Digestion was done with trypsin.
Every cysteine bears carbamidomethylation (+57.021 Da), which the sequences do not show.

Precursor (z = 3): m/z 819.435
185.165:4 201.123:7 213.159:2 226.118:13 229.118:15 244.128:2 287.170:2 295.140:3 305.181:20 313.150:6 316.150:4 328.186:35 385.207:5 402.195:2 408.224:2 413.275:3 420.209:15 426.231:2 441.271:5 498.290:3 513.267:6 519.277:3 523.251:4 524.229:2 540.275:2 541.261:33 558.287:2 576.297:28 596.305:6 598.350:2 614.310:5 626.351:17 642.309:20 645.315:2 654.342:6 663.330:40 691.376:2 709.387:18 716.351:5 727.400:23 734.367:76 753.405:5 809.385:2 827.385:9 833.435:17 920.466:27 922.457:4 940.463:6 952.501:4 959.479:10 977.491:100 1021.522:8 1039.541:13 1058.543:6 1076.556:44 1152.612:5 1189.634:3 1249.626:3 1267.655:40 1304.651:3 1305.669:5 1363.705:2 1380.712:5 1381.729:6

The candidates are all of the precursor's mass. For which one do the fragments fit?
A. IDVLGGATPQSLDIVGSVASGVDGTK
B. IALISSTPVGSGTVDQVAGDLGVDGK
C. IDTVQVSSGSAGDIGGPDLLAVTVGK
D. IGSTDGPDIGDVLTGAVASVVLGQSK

The answer is A. b and y ions that find a matching peak: 21 for A, 1 for B, 1 for C and 0 for D.

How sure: almost certain, 99%
Fragment ions: 305.181: y3 | 420.209: y4 | 519.277: y5 | 576.297: y6 | 663.330: y7 | 734.367: y8 | 833.435: y9 | 920.466: y10 | 977.491: y11 | 1076.556: y12 | 1189.634: y13 | 709.387: y15++ | 229.118: b2 | 328.186: b3 | 441.271: b4 | 498.290: b5 | 626.351: b7 | 727.400: b8 | 952.501: b10 | 1039.541: b11 | 1267.655: b13 | 287.170: y3-H2O | 402.195: y4-H2O | 558.287: y6-H2O | 645.315: y7-H2O | 716.351: y8-H2O | 959.479: y11-H2O | 1058.543: y12-H2O | 1021.522: b11-H2O | 1363.705: b14-NH3 | 201.123: a2 | 413.275: a4 | 185.165: internal VL-CO | 213.159: internal VL | 226.118: internal PQ | 244.128: internal VGS | 295.140: internal PQS-H2O | 313.150: internal PQS | 316.150: internal SLD | 385.207: internal DVLG | 426.231: internal PQSL | 541.261: internal PQSLD | 654.342: internal PQSLDI